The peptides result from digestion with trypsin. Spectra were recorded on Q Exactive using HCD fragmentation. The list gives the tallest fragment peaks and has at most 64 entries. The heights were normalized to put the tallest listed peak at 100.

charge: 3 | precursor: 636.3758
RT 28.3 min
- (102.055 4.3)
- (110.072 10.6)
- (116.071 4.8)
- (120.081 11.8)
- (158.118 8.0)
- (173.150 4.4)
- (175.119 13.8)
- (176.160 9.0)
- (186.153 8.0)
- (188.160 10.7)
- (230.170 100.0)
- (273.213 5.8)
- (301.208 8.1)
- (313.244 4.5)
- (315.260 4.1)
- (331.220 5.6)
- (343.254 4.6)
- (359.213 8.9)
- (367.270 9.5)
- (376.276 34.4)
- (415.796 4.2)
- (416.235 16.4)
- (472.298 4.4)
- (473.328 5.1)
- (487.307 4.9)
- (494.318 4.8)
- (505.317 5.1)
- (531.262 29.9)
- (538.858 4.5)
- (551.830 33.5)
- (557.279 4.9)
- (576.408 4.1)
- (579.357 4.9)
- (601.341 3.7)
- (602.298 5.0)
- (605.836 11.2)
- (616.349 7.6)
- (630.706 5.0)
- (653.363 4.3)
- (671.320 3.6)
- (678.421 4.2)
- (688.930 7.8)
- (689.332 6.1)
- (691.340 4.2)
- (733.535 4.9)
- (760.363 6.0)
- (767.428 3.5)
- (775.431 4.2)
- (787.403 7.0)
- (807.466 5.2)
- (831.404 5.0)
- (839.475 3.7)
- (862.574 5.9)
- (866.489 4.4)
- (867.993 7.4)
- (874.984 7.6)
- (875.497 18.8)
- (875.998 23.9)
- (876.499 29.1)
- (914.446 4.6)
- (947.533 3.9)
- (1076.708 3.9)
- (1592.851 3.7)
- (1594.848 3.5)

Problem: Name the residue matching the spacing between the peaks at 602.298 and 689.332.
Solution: The gap comes to 87.034. The residue that fits is serine (S), residue mass 87.032.

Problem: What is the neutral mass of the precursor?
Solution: 1906.106 Da, where the mass equals 3 times (m/z − 1.00728).

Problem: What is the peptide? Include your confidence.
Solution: (+229.16)-ADDASAATIEK(+229.16)K(+229.16)
Chance of being right: 0.99

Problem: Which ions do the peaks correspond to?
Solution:
376.28 y1
733.54 y2
367.27 y2²⁺
862.57 y3
1076.71 y5
538.86 y5²⁺
688.93 y9²⁺
301.21 b1
416.24 b2
531.26 b3
602.30 b4
689.33 b5
760.36 b6
831.40 b7
671.32 b5-H2O
914.45 b8-H2O
273.21 a1
102.06 Imm-E
230.17 tag ion

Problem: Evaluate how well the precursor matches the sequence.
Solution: The computed m/z is 636.3733; the error is therefore +4.0 ppm.

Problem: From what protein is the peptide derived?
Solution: WW domain-binding protein 11 (Wbp11, Q923D5), residues 546 to 557.

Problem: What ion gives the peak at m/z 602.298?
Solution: At m/z 602.298: b4, corresponding to the first 4 residues (ADDA), charge 1+.